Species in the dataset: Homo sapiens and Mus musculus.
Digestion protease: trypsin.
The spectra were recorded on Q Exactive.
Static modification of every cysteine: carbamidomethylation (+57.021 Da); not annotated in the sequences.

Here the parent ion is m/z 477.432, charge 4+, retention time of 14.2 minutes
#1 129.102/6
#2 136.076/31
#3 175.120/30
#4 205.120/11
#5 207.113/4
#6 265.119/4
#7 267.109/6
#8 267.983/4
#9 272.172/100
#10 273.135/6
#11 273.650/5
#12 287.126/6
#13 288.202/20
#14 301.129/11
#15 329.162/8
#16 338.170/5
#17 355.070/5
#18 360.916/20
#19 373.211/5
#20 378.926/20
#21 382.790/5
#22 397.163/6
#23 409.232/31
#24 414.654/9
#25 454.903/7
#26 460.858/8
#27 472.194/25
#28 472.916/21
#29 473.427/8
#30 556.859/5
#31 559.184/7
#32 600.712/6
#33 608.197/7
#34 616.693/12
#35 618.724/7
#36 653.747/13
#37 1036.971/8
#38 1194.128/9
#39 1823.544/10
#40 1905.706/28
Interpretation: HYNGEAYEDDEHHPR plus a calcium ion in place of two protons (+37.947 Da), site not determined, fairly confident
Precursor neutral mass: 1905.699 Da
Marked peaks: {"136.076": "immonium Y", "175.120": "y1", "205.120": "y3++", "267.109": "int(EH)", "272.172": "y2", "273.135": "a2", "273.650": "y4++", "301.129": "b2", "329.162": "y5-H2O++", "338.170": "y5++", "397.163": "b3-H2O", "409.232": "y3", "414.654": "y6++", "472.194": "b4", "616.693": "b10++", "653.747": "y10++"}